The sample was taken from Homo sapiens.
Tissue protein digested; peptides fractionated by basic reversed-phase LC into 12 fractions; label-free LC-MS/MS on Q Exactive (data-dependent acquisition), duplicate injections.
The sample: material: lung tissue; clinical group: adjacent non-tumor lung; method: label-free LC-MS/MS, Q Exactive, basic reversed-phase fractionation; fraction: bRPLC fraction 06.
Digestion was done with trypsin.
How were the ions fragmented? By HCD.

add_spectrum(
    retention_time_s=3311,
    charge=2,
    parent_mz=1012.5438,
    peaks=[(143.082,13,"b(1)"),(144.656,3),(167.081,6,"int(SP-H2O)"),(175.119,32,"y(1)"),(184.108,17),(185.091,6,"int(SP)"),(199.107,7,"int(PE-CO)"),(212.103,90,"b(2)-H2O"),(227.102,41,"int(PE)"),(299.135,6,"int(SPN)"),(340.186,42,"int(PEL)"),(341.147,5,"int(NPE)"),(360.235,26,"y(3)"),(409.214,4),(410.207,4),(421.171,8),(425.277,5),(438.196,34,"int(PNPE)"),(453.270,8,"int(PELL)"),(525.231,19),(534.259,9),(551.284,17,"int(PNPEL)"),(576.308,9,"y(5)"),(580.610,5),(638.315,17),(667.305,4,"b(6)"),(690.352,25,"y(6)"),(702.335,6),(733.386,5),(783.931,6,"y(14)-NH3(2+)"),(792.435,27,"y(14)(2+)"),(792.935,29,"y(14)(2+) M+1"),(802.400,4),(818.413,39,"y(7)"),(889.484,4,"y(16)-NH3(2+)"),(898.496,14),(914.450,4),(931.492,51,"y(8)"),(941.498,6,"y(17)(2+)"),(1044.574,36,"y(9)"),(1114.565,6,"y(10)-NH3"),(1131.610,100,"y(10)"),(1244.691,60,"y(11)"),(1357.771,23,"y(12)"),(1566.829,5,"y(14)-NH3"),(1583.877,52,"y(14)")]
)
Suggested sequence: (+43.01)-VSPNPELLSLLQNSEGKR (confidence 99%)
Mods: carbamylation on the N-terminus; Calculated mass: 2023.0698 Da; Precursor mass error: +1.6 ppm; Measured neutral mass: 2023.073 Da; Order not fixed by the main ion series: S2-N4, P5-E6, S14-E15, G16-K17